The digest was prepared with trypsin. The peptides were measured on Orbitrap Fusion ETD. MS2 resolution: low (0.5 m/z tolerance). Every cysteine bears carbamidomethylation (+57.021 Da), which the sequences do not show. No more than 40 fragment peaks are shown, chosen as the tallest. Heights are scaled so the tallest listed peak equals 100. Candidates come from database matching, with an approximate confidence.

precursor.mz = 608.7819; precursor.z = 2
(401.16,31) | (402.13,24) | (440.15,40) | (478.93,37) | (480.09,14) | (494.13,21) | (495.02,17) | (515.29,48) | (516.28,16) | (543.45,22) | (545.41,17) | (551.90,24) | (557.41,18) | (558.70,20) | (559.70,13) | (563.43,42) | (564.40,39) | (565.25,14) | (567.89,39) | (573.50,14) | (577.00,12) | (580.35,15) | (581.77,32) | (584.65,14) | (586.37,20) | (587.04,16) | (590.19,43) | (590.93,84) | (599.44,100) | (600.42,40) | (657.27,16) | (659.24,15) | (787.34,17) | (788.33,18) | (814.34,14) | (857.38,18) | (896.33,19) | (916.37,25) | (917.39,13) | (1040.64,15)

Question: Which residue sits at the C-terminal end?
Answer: It is arginine (R).

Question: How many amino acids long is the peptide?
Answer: Residues: 9.

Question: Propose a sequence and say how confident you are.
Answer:
1) MEVCEKHQR (confidence 99%)

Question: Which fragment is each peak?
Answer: y3 at 440.15, y7^2 at 478.93, y8^2 at 543.45, precursor-18^2 at 599.44, y6 at 857.38, b7-18 at 896.33

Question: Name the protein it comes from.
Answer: Amyloid beta precursor like protein 2 (Aplp2, Q06335), residues 157 to 165 (other genes whose proteins hold it: 1).